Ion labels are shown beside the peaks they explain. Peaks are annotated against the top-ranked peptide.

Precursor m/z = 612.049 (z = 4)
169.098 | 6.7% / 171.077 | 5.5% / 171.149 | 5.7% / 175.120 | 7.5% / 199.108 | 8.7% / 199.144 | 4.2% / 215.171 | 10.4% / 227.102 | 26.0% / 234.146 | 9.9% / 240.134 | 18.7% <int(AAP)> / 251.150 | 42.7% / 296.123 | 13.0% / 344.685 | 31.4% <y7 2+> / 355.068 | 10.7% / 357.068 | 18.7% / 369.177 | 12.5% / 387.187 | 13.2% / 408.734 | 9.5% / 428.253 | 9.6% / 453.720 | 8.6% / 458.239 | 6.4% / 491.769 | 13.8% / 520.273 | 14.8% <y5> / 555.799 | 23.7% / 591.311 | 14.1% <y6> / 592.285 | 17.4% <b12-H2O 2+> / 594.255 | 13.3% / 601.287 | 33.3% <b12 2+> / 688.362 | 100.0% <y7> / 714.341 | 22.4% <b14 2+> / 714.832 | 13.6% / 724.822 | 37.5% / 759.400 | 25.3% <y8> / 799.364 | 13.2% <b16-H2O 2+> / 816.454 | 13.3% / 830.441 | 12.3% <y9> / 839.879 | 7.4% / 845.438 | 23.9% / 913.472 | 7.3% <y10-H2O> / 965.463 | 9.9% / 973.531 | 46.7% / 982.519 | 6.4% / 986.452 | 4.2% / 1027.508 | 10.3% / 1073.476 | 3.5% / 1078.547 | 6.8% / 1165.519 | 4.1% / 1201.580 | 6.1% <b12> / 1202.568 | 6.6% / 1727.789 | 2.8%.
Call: KAKGPEEESTGSPESTAAPASASQK [probable]
Backbone bonds with an ion: 7 of 24 | Protein: Kinesin-like protein KIF22 (Kif22, Q3V300) | Position in protein: 396-420 | Observed mass: 2444.167 Da | Order not shown by the fragments: K1-S12, P13-E14, S15-T16, S21-K25

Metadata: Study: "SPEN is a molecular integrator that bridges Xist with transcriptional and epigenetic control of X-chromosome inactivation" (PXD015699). The sample comes from Mus musculus. Recorded for this sample: material: nuclear extract; extract: GFP-trap immunoprecipitate. The peptides come from proteins digested with trypsin. Note that the data were acquired on Q Exactive HF-X with HCD fragmentation.